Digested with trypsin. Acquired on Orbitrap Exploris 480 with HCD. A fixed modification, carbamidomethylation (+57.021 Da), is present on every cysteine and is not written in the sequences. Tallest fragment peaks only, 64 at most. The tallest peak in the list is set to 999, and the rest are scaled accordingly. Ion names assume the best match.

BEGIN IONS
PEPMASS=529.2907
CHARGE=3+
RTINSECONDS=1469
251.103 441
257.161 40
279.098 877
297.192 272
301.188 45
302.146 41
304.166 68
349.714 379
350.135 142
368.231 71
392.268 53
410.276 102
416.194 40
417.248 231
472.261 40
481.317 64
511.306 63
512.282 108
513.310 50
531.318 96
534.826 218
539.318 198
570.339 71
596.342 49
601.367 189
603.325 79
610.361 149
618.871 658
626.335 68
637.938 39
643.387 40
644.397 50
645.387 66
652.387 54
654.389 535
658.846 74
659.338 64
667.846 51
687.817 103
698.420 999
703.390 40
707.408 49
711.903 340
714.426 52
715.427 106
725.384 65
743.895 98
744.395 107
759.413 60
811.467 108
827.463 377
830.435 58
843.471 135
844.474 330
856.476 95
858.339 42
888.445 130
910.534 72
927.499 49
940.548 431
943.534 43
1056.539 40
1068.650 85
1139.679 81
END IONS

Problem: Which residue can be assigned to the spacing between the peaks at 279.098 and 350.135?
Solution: The spacing comes out at 71.037. That corresponds to alanine (A), residue mass 71.037.

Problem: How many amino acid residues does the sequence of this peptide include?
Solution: A total of 14 residues.

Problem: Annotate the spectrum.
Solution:
y3 +LER 417.25
y5 +AL 601.37
y5++ 301.19
y6 +P 698.42
y6++ 349.71
y7 +E 827.46
y8 +L 940.55
y9 +K 1068.65
y9++ 534.83
y10 +A 1139.68
y10++ 570.34
y11++ +P 618.87
y12++ +A 654.39
y13++ +D 711.90
b2 +YD 279.10
b3 +A 350.14
b8 888.45
b10 +PA 1056.54
y11-NH3++ 610.36
y12-H2O++ 645.39
y13-NH3++ 703.39
a2 251.10
PAK internal 297.19
APAK internal 368.23
PAKL internal 410.28
PAKLE internal 539.32

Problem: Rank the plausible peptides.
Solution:
  YDAPAKLEPALLER (0.99)

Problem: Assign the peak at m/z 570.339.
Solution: That's y10++ at m/z 570.339, in other words the last 10 residues (AKLEPALLER), charge 2+.

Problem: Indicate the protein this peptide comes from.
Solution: D-alanine-D-alanine ligase family protein (MXAN_4097, Q1D4Z8), residues 586 to 599.

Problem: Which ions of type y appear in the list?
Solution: y3, y5, y6, y7, y8, y9, y10, y11, y12 and y13.

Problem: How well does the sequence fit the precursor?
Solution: The expected m/z is 529.2910, making the error -0.6 ppm.